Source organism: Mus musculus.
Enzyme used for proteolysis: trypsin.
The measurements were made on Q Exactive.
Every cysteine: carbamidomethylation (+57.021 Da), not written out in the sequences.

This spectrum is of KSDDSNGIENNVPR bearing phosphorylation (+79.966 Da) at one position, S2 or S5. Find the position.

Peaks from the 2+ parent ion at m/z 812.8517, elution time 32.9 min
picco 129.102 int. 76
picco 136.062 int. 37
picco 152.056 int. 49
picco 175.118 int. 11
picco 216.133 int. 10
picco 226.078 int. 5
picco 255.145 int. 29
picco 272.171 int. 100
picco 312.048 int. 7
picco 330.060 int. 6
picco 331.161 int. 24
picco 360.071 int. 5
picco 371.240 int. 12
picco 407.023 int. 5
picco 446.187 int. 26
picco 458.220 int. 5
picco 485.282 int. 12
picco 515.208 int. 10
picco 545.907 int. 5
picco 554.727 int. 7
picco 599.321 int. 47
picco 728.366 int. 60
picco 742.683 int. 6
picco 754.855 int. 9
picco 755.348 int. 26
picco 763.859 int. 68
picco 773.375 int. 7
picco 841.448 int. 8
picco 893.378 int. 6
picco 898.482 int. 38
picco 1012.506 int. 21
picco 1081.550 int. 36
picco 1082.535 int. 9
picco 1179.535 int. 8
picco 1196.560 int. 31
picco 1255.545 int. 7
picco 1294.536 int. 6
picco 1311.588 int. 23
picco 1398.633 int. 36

S5 is the site: KSDDS[Phospho]NGIENNVPR. A fit to b2 at 216.133, b3 at 331.161 and b4 at 446.187 is obtained with S5 and not with S2.

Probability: 0.99
Ions assigned:
* 175.12 = y1
* 216.13 = b2
* 255.15 = y2-NH3
* 272.17 = y2
* 331.16 = b3
* 371.24 = y3
* 446.19 = b4
* 485.28 = y4
* 515.21 = b5-H3PO4
* 599.32 = y5
* 728.37 = y6
* 763.86 = p-H3PO4++
* 841.45 = y7
* 898.48 = y8
* 1012.51 = y9
* 1081.55 = y10-H3PO4
* 1196.56 = y11-H3PO4
* 1255.55 = b12-H3PO4
* 1294.54 = y11
* 1311.59 = y12-H3PO4
* 1398.63 = y13-H3PO4